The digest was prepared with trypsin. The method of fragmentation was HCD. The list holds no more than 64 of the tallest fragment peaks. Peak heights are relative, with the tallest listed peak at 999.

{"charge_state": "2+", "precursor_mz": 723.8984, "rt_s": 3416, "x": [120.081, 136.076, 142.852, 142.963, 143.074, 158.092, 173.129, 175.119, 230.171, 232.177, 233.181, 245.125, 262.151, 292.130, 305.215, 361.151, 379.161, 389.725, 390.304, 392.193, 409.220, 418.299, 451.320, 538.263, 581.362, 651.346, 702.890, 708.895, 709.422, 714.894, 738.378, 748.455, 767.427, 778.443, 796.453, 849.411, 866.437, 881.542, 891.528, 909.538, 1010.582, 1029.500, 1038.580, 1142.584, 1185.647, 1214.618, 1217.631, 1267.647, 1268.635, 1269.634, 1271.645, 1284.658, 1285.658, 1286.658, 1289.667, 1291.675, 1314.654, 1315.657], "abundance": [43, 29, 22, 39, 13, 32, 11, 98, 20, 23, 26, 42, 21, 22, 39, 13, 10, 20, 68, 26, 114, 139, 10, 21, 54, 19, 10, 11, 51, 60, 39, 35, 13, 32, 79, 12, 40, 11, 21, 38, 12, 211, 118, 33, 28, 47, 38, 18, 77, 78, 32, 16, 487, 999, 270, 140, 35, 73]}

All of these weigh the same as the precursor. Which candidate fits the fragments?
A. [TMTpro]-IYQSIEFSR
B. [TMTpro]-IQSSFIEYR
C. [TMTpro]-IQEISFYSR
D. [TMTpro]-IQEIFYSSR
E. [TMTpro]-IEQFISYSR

Which one? A, [TMTpro]-IYQSIEFSR.

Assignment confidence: secure, 99%
Peak annotations: 120.081 is F immonium; 136.076 is Y immonium; 158.092 is y(1)-NH3+; 175.119 is y(1)+; 245.125 is y(2)-NH3+; 262.151 is y(2)+; 305.215 is tag ion; 361.151 is int. YQS-H2O; 379.161 is int. YQS; 390.304 is a(1)+; 392.193 is y(3)-NH3+; 409.220 is y(3)+; 418.299 is b(1)+; 538.263 is y(4)+; 581.362 is b(2)+; 651.346 is y(5)+; 709.422 is b(3)+; 714.894 is parent-H2O++; 738.378 is y(6)+; 778.443 is b(4)-H2O+; 796.453 is b(4)+; 849.411 is y(7)-NH3+; 866.437 is y(7)+; 881.542 is a(5)+; 891.528 is b(5)-H2O+; 909.538 is b(5)+; 1010.582 is a(6)+; 1029.500 is y(8)+; 1038.580 is b(6)+; 1185.647 is b(7)+